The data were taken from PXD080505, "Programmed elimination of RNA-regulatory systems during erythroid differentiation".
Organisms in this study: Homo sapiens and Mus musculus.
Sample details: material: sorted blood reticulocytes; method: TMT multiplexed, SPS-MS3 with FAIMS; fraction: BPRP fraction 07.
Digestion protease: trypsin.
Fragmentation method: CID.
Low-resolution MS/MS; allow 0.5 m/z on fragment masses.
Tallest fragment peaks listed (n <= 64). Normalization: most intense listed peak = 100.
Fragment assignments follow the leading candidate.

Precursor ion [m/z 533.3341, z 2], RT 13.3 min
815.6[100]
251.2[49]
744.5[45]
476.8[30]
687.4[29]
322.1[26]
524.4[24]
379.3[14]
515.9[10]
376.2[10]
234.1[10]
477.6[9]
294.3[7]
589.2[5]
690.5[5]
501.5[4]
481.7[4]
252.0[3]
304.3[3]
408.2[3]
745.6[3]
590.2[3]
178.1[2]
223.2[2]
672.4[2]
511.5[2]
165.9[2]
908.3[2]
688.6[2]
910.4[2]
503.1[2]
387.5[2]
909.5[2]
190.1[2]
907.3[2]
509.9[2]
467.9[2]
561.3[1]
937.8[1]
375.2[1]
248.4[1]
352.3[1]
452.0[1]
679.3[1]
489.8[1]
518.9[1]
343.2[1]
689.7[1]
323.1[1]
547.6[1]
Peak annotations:
  815.6 y6
  251.2 b2
  744.5 y5
  476.8 y7^2
  687.4 y4
  322.1 b3
  524.4 prec-18^2
  379.3 b4
  376.2 y1
  234.1 b2-17
  477.6 y2
  294.3 a3
  589.2 b6
  690.5 b7
  304.3 b3-18
  408.2 y6^2
  745.6 y5 13C
  223.2 a2
  672.4 b7-18
  688.6 y4 13C
Sequence: IHAGPITK[+229.1629]
How sure: very strong, 99%
Modifications: a TMT 6/10/11-plex tag on K8
Error: -0.8 ppm
Intensity explained: 86%
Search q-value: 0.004
Source protein: 26S proteasome regulatory subunit 10B (PSMC6, P62333)
Species: Homo sapiens
Measured neutral mass: 1064.654 Da